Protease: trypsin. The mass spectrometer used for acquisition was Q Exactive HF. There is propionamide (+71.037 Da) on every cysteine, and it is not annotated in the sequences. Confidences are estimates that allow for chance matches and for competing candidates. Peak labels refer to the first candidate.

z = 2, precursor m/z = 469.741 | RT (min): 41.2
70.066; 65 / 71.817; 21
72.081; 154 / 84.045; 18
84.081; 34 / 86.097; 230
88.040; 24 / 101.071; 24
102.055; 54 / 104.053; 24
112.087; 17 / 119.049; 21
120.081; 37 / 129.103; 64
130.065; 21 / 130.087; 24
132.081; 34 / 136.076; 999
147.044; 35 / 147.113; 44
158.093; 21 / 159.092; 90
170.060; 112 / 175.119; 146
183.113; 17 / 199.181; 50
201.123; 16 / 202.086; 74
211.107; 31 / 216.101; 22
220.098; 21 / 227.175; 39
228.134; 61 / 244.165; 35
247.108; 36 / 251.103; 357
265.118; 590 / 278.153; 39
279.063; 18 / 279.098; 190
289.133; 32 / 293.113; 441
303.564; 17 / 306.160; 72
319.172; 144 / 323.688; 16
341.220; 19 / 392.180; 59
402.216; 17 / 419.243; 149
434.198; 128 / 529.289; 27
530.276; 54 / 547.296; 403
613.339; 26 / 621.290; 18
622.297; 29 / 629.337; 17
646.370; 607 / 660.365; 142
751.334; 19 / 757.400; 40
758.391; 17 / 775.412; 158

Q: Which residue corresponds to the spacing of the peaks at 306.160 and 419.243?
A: Observed difference: 113.083. Matching residue: leucine or isoleucine (L/I). Residue mass: 113.084.

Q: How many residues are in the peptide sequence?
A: 7 amino acid residues.

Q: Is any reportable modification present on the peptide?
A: The answer is no.

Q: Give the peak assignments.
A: imm. V = 72.081, imm. E-H2O = 84.045, imm. L/I = 86.097, imm. Q = 101.071, imm. E = 102.055, imm. M = 104.053, imm. R-NH3 = 112.087, imm. Y = 136.076, y1-NH3 = 158.093, y1 = 175.119, int. VQ = 228.134, a2 = 265.118, y2-NH3 = 289.133, b2 = 293.113, y2 = 306.160, y5 2+ = 323.688, int. VQL = 341.220, b3 = 392.180, y3-NH3 = 402.216, y3 = 419.243, y4-H2O = 529.289, y4-NH3 = 530.276, y4 = 547.296, y5-NH3 = 629.337, y5 = 646.370, y6-H2O = 757.400, y6-NH3 = 758.391, y6 = 775.412

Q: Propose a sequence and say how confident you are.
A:
* YEVQLMR: very strong

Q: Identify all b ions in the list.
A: b2 and b3.